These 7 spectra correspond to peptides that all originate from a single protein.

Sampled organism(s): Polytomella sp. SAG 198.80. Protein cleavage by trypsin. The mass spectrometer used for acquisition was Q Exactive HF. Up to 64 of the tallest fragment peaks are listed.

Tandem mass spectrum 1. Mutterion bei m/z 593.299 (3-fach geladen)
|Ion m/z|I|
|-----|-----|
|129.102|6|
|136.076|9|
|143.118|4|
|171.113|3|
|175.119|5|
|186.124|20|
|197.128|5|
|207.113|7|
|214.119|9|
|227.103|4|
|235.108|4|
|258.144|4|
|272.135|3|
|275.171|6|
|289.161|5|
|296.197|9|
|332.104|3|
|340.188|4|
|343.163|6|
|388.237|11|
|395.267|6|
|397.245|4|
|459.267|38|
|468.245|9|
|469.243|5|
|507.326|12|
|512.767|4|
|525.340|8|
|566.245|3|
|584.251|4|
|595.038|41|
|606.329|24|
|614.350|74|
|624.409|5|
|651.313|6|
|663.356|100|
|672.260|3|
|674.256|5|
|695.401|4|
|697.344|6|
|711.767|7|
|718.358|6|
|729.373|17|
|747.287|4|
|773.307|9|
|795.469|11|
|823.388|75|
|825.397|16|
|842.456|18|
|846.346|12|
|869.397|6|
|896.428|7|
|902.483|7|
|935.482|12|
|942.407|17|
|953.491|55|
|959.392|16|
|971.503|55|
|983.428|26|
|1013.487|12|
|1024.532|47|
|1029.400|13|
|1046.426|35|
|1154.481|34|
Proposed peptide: KTPVVVGNC(+57.02)C(+57.02)GFAVNR
Match confidence: 99%
Annotation: 175.119 (y1); 272.135 (y2-NH3); 289.161 (y2); 296.197 (int PVV); 332.104 (int GNC(+57.02)); 395.267 (int PVVV); 397.245 (int TPVV); 459.267 (y4); 507.326 (b5-H2O); 525.340 (b5); 606.329 (y5); 624.409 (b6); 651.313 (b12-H2O++); 663.356 (y6); 795.469 (b8); 823.388 (y7); 825.397 (y15++); 1154.481 (y10)

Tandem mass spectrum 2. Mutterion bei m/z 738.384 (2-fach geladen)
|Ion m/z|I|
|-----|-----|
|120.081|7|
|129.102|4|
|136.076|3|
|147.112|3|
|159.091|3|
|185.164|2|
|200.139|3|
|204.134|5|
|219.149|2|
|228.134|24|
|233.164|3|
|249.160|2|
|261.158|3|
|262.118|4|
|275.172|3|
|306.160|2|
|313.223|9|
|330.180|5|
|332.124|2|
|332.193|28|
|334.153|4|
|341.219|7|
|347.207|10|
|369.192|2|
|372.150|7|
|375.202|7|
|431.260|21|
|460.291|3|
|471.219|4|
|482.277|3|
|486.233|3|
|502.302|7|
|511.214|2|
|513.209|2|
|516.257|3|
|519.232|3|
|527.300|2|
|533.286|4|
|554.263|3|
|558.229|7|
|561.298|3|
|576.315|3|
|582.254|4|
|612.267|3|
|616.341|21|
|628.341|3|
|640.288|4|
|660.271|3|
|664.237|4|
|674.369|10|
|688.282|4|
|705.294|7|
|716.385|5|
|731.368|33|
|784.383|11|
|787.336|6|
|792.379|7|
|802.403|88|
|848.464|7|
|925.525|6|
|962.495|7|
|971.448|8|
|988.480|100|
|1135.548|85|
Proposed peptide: GGLIFWADNAVGAGK
Match confidence: 99%
Annotation: 120.081 (imm(F)); 129.102 (y1-H2O); 147.112 (y1); 159.091 (imm(W)); 200.139 (a3); 204.134 (y2); 228.134 (b3); 233.164 (int IF-CO); 261.158 (int IF); 275.172 (y3); 306.160 (int FW-CO); 313.223 (a4); 332.193 (y4); 334.153 (int FW); 341.219 (b4); 372.150 (int ADNA); 431.260 (y5); 486.233 (y10-NH3++); 502.302 (y6); 616.341 (y7); 674.369 (b6); 731.368 (y8); 802.403 (y9); 971.448 (y10-NH3); 988.480 (y10); 1135.548 (y11)

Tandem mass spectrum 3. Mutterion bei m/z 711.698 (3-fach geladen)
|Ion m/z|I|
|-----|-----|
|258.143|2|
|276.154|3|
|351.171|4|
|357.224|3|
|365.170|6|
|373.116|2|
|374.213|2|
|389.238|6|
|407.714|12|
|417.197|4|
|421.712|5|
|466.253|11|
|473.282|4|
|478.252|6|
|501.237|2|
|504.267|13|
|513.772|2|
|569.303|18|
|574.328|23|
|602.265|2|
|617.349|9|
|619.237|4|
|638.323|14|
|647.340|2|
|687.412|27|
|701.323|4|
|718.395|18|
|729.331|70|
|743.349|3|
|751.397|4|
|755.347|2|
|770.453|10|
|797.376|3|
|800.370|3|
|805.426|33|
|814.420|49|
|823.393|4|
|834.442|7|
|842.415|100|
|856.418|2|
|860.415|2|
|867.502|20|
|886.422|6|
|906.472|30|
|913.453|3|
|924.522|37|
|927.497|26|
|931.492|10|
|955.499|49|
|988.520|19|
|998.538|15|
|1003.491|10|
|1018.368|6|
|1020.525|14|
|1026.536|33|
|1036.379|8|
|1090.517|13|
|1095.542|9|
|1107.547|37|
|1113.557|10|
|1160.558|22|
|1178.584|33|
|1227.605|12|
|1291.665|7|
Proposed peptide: VTRPDC(+57.02)ILASNTSTIDIEK
Match confidence: 99%
Annotation: 258.143 (y2-H2O); 276.154 (y2); 357.224 (b3); 365.170 (b6++); 373.116 (int PDC(+57.02)); 389.238 (y3); 417.197 (int STID); 421.712 (b7++); 478.252 (b8++); 504.267 (y4); 513.772 (b9++); 569.303 (b5); 617.349 (y5); 718.395 (y6); 729.331 (b6); 805.426 (y7); 814.420 (a7); 842.415 (b7); 906.472 (y8); 955.499 (b8); 998.538 (a9); 1003.491 (y9-NH3); 1020.525 (y9); 1026.536 (b9); 1090.517 (y10-NH3); 1107.547 (y10); 1113.557 (b10); 1178.584 (y11); 1227.605 (b11); 1291.665 (y12)

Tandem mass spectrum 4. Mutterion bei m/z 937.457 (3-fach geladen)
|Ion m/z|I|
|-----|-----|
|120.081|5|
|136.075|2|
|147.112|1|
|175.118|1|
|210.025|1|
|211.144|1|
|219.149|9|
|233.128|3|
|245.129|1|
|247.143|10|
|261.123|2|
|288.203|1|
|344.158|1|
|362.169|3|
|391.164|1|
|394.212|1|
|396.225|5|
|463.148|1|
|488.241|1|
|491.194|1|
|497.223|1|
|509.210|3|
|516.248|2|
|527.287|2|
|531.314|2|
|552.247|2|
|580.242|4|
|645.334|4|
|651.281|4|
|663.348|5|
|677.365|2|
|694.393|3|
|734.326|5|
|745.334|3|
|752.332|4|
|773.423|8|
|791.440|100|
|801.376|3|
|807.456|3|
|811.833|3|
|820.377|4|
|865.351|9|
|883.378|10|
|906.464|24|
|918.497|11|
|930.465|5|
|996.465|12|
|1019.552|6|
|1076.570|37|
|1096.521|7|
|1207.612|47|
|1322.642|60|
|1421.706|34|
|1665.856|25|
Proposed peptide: VFFPYTM(+15.99)AATMLVDMGIDPYRIDK
Match confidence: 85%
Alternatives: VFFPYTMAATM(+15.99)LVDMGIDPYRIDK [15%]
The site of the modification is ambiguous.
Annotation, assuming the first: 120.081 (imm(F)); 136.075 (imm(Y)); 147.112 (y1); 219.149 (a2); 233.128 (int PY-CO); 245.129 (int FP); 247.143 (b2); 261.123 (int PY); 344.158 (int PYT-H2O); 362.169 (int PYT); 391.164 (int TM(+15.99)AA); 394.212 (b3); 396.225 (y6++); 580.242 (int PYTM(+15.99)A); 645.334 (int PYRID); 651.281 (int PYTM(+15.99)AA); 677.365 (y5-NH3); 694.393 (y5); 773.423 (y6-H2O); 791.440 (y6); 906.464 (y7); 1019.552 (y8); 1076.570 (y9); 1207.612 (y10); 1322.642 (y11); 1421.706 (y12)

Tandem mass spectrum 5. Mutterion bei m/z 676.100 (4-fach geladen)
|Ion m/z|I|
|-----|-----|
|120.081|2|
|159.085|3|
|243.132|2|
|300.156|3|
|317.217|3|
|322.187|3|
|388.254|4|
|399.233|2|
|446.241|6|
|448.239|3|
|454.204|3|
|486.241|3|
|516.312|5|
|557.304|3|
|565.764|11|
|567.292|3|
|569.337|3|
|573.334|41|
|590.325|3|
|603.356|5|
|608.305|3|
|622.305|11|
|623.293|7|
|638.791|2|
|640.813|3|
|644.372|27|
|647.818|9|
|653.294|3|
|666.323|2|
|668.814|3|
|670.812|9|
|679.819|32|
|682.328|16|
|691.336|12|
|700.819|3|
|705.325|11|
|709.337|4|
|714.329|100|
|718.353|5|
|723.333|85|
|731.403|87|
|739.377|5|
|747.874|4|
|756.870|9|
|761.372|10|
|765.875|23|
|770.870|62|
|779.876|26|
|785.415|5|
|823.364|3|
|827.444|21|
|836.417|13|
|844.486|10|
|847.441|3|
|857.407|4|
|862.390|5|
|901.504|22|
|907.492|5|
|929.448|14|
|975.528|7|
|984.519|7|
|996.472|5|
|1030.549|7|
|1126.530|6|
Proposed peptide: M(+15.99)PGLAHPHLC(+57.02)LDSILEGISAGGAAGLK
Match confidence: 99%
Annotation: 243.132 (int LE); 300.156 (int LEG); 317.217 (y3); 322.187 (int LAH); 388.254 (y4); 486.241 (b5); 516.312 (y6); 565.764 (b10++); 573.334 (y7); 622.305 (b11++); 623.293 (b6); 644.372 (y8); 670.812 (b12-H2O++); 679.819 (b12++); 714.329 (b13-H2O++); 723.333 (b13++); 731.403 (y9); 770.870 (b14-H2O++); 779.876 (b14++); 836.417 (b15++); 844.486 (y10); 857.407 (b8); 901.504 (y11); 929.448 (b17++); 1030.549 (y12)

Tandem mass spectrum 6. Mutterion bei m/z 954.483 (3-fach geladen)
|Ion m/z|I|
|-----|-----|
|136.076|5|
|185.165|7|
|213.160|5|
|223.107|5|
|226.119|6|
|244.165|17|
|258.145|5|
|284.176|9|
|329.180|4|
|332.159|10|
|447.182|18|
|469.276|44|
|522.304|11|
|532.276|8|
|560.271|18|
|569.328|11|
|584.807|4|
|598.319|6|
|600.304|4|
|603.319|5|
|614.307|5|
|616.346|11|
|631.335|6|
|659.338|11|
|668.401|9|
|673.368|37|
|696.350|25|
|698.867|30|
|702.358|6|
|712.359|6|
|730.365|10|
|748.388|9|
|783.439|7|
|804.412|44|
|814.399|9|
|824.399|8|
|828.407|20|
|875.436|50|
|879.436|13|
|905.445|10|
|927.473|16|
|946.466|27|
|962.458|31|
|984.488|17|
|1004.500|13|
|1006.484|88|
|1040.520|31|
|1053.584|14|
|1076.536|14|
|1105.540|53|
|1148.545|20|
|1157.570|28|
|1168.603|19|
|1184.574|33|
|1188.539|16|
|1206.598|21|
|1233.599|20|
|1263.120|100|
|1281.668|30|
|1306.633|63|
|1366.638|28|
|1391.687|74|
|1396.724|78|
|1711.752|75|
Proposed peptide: VIAEGVVDKAADLDVC(+57.02)TVMAMGFPQPK
Match confidence: 99%
Annotation: 185.165 (a2); 213.160 (b2); 226.119 (int PQ); 244.165 (y2); 469.276 (y4); 569.328 (b6); 584.807 (b12++); 616.346 (y5); 668.401 (b7); 673.368 (y6); 698.867 (b14++); 783.439 (b8); 804.412 (y7); 828.407 (b16++); 875.436 (y8); 1006.484 (y9); 1053.584 (b11); 1105.540 (y10); 1168.603 (b12); 1206.598 (y11); 1366.638 (y12); 1396.724 (b14)

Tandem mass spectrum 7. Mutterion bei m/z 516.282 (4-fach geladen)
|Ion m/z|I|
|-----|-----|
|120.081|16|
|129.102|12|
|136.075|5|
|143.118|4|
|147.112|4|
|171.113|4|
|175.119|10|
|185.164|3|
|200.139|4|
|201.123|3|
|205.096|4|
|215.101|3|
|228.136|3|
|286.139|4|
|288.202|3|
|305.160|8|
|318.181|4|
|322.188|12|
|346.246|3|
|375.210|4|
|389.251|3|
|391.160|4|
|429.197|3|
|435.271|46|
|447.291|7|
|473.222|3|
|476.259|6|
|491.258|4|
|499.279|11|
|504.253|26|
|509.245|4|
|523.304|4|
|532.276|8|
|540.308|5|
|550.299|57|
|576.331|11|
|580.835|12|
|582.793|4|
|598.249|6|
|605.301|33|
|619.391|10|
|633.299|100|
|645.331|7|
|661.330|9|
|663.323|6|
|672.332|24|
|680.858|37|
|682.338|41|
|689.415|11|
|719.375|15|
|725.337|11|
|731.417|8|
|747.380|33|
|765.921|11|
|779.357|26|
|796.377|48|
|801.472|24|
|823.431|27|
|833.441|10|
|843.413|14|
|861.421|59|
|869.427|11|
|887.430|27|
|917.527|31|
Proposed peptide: FGLVDAVAEDKDLLETAKK
Match confidence: 99%
Annotation: 120.081 (imm(F)); 129.102 (y1-H2O); 147.112 (y1); 205.096 (b2); 318.181 (b3); 346.246 (y3); 447.291 (y4); 532.276 (b5); 576.331 (y5); 580.835 (y10++); 680.858 (y12++); 689.415 (y6); 765.921 (y14++); 823.431 (y15++); 917.527 (y8)

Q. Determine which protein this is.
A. 3-hydroxyacyl-CoA dehydrogenase (PPAR00522_LOCUS4198, A0A7S0UTE4, Polytomella parva).

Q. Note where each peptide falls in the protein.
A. FGLVDAVAEDKDLLETAKK (174-192), MPGLAHPHLCLDSILEGISAGGAAGLK (235-261), VTRPDCILASNTSTIDIEK (411-429), KTPVVVGNCCGFAVNR (484-499), VFFPYTMAATMLVDMGIDPYRIDK (500-523), VIAEGVVDKAADLDVCTVMAMGFPQPK (650-676), GGLIFWADNAVGAGK (677-691).

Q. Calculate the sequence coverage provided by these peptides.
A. Of the 747 residues in the protein, the peptides cover 147, or 20%.